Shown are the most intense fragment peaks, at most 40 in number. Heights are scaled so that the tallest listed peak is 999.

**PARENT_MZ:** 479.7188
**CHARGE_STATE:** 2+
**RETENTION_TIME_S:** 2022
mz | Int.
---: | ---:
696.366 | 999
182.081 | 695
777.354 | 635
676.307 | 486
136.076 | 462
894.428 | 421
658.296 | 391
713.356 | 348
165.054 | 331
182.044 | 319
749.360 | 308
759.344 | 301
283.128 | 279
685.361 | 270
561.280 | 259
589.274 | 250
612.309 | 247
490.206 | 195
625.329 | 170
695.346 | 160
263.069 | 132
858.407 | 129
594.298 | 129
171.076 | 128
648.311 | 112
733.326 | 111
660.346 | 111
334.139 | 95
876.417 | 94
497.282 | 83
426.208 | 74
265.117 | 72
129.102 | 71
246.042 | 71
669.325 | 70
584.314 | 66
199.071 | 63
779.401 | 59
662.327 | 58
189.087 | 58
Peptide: DM(ox)ARVSTY
Estimated probability: 0.99
Modifications: oxidation on M2
Elemental formula: C39H63N11O15S
Share of listed intensity explained: 72%
Backbone bonds with an ion: 6 of 7
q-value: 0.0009
Protein: Equilibrative nucleobase transporter 1 (SLC43A3, Q8NBI5)
Observed mass: 957.423 Da
Stretches of unproven order: D1-M2
Fragment annotation: Imm-Y at 136.076, int. ST-18 at 171.076, y1 at 182.081, int. ST at 189.087, b2-64 at 199.071, b2 at 263.069, y2-18 at 265.117, y2 at 283.128, b4-64 at 426.208, b4 at 490.206, a5 at 561.280, b5 at 589.274, b6-64 at 612.309, y5 at 625.329, a6 at 648.311, b6-18 at 658.296, b6 at 676.307, y6 at 696.366, b7-64 at 713.356, a7 at 749.360, b7-18 at 759.344, b7 at 777.354, y7-64 at 779.401

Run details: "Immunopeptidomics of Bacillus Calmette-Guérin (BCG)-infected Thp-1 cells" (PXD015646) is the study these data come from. There was no protease digestion in this experiment. The peptides were measured on Orbitrap Fusion Lumos.